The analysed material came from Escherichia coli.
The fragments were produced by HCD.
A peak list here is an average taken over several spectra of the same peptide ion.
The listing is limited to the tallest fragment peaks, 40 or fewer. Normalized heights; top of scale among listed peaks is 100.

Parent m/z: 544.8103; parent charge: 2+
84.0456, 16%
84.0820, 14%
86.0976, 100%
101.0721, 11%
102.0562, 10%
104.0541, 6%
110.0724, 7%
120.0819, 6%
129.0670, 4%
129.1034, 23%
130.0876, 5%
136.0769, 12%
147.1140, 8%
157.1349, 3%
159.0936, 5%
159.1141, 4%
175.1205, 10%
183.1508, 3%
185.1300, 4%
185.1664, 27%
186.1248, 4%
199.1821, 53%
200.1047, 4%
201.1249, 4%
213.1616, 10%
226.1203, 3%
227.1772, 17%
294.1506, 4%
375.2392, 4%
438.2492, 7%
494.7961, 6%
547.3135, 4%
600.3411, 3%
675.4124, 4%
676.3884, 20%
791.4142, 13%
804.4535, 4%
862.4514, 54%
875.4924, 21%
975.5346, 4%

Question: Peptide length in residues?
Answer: Number of residues: 10.

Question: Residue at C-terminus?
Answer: R, that is, arginine.

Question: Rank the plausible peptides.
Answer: LIADMGITVR [99%]

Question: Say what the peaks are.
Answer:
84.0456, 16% unassigned
84.0820, 14% unassigned
86.0976, 100% immonium L/I
101.0721, 11% unassigned
102.0562, 10% unassigned
104.0541, 6% immonium M
110.0724, 7% unassigned
120.0819, 6% unassigned
129.0670, 4% unassigned
129.1034, 23% unassigned
130.0876, 5% unassigned
136.0769, 12% unassigned
147.1140, 8% unassigned
157.1349, 3% int(IA-CO)
159.0936, 5% unassigned
159.1141, 4% unassigned
175.1205, 10% y1
183.1508, 3% unassigned
185.1300, 4% int(IA)
185.1664, 27% unassigned
186.1248, 4% unassigned
199.1821, 53% a2
200.1047, 4% unassigned
201.1249, 4% int(TV)
213.1616, 10% unassigned
226.1203, 3% unassigned
227.1772, 17% b2
294.1506, 4% unassigned
375.2392, 4% y3
438.2492, 7% unassigned
494.7961, 6% unassigned
547.3135, 4% unassigned
600.3411, 3% unassigned
675.4124, 4% unassigned
676.3884, 20% y6
791.4142, 13% y7
804.4535, 4% unassigned
862.4514, 54% y8
875.4924, 21% unassigned
975.5346, 4% y9

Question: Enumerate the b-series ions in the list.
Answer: b2.

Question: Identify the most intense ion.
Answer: m/z 86.0976: immonium L/I, the immonium ion of leucine or isoleucine.